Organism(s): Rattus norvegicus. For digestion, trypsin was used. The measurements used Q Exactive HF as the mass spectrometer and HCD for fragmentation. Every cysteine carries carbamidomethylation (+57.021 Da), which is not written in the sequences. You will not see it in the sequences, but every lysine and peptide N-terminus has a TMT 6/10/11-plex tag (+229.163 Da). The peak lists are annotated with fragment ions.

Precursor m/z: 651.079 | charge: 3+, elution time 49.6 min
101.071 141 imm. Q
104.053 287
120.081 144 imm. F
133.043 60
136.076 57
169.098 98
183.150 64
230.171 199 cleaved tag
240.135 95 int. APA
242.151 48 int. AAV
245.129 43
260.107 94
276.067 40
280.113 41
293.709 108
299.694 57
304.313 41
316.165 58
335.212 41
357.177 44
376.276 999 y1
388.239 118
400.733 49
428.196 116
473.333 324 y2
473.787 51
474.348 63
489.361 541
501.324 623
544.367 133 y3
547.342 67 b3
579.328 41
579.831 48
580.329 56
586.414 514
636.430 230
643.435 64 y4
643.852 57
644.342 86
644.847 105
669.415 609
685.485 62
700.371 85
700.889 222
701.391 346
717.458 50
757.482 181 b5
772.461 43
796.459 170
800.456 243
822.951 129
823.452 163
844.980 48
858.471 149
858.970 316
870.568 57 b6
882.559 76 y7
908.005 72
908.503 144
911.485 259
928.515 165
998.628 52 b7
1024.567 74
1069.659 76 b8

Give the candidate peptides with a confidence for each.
{"FIGPILQAPAAVAPK": "high, 99%"}

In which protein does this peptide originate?
Cytochrome P450, family 4, subfamily f, polypeptide 39 (Cyp4f17, A0A8J8Y394), residues 106 to 120 (other genes whose proteins hold it: 1).